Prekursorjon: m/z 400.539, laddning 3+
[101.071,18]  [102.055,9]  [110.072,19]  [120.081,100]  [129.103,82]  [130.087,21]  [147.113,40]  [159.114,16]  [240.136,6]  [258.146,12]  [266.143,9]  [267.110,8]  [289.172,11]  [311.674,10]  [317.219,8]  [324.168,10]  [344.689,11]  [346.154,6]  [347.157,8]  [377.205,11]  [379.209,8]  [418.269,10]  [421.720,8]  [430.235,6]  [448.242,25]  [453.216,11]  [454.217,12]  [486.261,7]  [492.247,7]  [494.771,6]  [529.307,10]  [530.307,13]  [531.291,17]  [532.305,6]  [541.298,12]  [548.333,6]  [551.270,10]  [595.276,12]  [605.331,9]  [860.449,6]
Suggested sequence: FKESLM(ox)ATEK - very strong
Mods: oxidation on M6 | Cleavages seen: 5 of 9 | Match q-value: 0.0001 | From protein: Cytochrome c oxidase subunit 13, mitochondrial (COX13, P32799) | Protein positions: 33-42
Ion assignments: 102.06 immonium E; 120.08 immonium F; 129.10 y1-H2O; 130.09 y1-NH3; 147.11 y1; 258.15 y2-H2O; 377.21 y3; 379.21 precursor-CH4SO+++; 430.24 y4-H2O; 448.24 y4; 454.22 b8-NH3++; 492.25 b4; 595.28 y5; 605.33 b5; 860.45 b8-CH4SO

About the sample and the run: Species: Saccharomyces cerevisiae. Recorded for this sample: material: mitochondria; genotype: wild type; method: Orbitrap Exploris 480, DDA positive mode. The digest was prepared with trypsin. Ion dissociation was performed by HCD.